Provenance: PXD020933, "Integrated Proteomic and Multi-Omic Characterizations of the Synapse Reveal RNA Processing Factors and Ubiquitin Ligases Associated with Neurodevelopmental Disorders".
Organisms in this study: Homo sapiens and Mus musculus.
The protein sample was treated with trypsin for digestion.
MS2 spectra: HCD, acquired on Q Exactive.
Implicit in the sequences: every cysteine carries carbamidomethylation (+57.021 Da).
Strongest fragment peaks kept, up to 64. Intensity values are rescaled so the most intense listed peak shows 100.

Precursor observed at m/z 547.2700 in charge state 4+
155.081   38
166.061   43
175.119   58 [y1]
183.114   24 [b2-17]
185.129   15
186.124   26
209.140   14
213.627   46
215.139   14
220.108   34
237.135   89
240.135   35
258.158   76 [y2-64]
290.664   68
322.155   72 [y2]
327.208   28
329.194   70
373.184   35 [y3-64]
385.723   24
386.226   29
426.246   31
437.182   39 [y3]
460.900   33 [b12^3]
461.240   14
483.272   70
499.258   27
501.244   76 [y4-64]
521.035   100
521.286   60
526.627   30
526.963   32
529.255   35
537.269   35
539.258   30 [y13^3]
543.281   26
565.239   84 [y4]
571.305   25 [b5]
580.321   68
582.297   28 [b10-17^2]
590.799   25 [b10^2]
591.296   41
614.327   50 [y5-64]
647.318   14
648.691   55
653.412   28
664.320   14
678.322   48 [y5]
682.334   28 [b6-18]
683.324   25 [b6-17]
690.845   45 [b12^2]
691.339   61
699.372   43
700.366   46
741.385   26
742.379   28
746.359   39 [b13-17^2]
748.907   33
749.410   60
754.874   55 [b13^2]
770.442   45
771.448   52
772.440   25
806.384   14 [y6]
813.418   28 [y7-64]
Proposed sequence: KALEEETKNHEAQIQDM[Oxidation]R
Probability correct: 0.90
Next best: none
Mods: oxidation on M17
Formula: C89H148N28O34S
Bonds covered: 8 of 17
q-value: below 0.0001
From protein: Myosin-10 (MYH10, P35580)
Protein's organism: Homo sapiens
Measured neutral mass: 2185.051 Da